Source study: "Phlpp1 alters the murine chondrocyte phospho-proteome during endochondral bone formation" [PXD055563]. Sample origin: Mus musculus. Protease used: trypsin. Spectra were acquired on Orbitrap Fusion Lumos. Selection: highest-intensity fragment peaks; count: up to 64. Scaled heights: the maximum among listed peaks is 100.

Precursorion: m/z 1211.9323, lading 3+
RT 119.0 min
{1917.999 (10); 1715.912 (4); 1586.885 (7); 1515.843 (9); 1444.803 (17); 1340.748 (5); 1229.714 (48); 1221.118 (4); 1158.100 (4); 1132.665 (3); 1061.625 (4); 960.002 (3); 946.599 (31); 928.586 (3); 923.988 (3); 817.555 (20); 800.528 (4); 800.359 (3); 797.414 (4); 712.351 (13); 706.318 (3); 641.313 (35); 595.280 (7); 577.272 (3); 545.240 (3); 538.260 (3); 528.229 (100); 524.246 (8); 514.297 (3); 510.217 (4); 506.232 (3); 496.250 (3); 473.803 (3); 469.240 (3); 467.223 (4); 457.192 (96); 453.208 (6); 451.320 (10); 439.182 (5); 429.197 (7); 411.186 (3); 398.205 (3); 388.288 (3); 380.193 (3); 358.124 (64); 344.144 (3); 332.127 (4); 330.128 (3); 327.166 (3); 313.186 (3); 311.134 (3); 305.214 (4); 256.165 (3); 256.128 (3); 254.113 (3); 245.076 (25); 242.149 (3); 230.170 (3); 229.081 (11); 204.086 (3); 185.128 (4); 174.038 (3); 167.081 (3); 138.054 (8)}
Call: (ac)-ADEVALALQAAGS(ph)PSAAAAMEAASQPADEPLRK(tmtpro)
Confidence in the match: 0.95
Could also be: -
Mods: acetylation on the N-terminus, phosphorylation on S13 and a TMTpro tag on K33; Monoisotopic mass: 3632.7718 Da; Precursor error: +0.9 ppm; Explained intensity: 87%; Protein match: NAD-dependent protein deacetylase sirtuin-1 (Sirt1, Q923E4); Protein positions: 2-34; Taxon: Mus musculus
Peak assignments:
451.320	y1
817.555	y4
946.599	y5
473.803	y5^2
1061.625	y6
1132.665	y7
1229.714	y8
1444.803	y10
1515.843	y11
1586.885	y12
1715.912	y13
923.988	y14^2
1917.999	y15
1158.100	y20^2
229.081	b2
358.124	b3
457.192	b4
528.229	b5
641.313	b6
712.351	b7
800.528	y4-NH3
928.586	y5-H2O
1340.748	y9-NH3
1221.118	y22-H3PO4^2
439.182	b4-H2O
510.217	b5-H2O
330.128	a3
429.197	a4
185.128	internal AL
242.149	internal LQ
245.076	internal DE
256.128	internal PSA
256.165	internal ALA
313.186	internal ALQ
327.166	internal PSAA
332.127	internal AME
344.144	internal DEV
398.205	internal PSAAA
469.240	internal PSAAAA
305.214	whole tag